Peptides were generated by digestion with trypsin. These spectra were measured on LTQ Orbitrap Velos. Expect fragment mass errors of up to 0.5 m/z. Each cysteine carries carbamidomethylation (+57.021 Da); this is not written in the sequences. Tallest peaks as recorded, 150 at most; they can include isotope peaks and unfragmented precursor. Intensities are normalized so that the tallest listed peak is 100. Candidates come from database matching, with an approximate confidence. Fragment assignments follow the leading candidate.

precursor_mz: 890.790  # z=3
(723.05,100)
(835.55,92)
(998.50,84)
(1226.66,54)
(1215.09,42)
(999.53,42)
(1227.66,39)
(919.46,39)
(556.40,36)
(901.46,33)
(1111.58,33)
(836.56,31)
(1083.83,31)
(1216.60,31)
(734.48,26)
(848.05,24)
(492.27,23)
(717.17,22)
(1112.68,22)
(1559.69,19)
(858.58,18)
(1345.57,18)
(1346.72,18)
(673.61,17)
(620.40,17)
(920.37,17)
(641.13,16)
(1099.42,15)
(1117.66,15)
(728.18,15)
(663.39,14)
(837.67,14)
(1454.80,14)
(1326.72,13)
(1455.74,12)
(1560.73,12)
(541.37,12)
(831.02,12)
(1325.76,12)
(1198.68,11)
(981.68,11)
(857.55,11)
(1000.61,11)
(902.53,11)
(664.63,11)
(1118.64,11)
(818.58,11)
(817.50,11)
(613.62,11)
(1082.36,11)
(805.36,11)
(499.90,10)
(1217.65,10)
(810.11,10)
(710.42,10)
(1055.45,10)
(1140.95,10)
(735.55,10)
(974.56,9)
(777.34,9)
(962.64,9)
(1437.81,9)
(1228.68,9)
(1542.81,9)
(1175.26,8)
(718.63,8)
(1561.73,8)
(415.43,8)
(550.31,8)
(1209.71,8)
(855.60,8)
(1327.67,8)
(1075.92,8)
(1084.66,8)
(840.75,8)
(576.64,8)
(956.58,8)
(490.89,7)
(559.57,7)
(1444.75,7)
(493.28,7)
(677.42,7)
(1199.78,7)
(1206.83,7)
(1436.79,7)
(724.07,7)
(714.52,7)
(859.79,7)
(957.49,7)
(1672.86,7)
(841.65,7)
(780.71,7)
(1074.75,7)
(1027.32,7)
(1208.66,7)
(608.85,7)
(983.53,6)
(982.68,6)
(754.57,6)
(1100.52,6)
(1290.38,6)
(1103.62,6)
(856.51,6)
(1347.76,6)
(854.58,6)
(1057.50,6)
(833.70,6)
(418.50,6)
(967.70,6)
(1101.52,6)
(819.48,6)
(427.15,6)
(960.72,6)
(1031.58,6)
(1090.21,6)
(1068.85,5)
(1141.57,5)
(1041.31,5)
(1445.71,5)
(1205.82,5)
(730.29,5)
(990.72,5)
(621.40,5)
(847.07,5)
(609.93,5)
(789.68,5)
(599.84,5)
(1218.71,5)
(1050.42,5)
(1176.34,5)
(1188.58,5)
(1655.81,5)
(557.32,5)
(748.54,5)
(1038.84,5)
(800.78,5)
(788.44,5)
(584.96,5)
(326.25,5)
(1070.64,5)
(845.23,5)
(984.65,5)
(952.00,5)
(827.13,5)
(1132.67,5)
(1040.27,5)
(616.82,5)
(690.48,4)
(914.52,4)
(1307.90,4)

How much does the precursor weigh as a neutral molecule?
Mass (neutral) 2669.348 Da, computed as (m/z − 1.00728) × 3.

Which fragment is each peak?
  492.27 y4
  493.28 y4 iso1
  499.90 y8(2+) or b9-H2O(2+)
  556.40 y9(2+)
  608.85 b11(2+)
  620.40 y5
  621.40 y5 iso1
  663.39 y11(2+)
  673.61 b12(2+)
  723.05 b13(2+)
  728.18 y12(2+)
  734.48 y6
  735.55 y6 iso1
  777.34 y13(2+) or a7
  805.36 b7
  810.11 y21(3+)
  817.50 y7-H2O
  835.55 y7
  836.56 y7 iso1
  848.05 y22(3+)
  901.46 b8-H2O
  902.53 b8-H2O iso1
  919.46 b8
  920.37 b8 iso1
  998.50 y8
  999.53 y8 iso1
  1083.83 y19(2+)
  1090.21 b19(2+)
  1099.42 b10-H2O
  1111.58 y9
  1112.68 y9 iso1
  1117.66 b10
  1140.95 y20(2+)
  1175.26 b21(2+)
  1208.66 y10-H2O
  1215.09 y21(2+)
  1216.60 b11
  1217.65 b11 iso1
  1226.66 y10
  1227.66 y10 iso1
  1325.76 y11
  1345.57 b12
  1346.72 b12 iso1
  1436.79 y12-H2O
  1444.75 b13
  1445.71 b13 iso1
  1454.80 y12
  1455.74 y12 iso1
  1559.69 b14
  1560.73 b14 iso1
  1672.86 b15

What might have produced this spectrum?
EIFDSRGNPTVEVDLYTNKGLFR
ID confidence: very high, 99%
Next best: n/a

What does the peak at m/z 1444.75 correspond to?
m/z 1444.75, ion b13, the first 13 residues (EIFDSRGNPTVEV), charge 1+.

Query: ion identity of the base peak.
m/z 723.05 = b13(2+); the first 13 residues (EIFDSRGNPTVEV), charge 2+.

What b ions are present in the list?
b7, b8, b10, b11, b12, b13, b14, b15, b19 and b21.

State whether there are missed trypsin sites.
missed=2; after R6 and K19.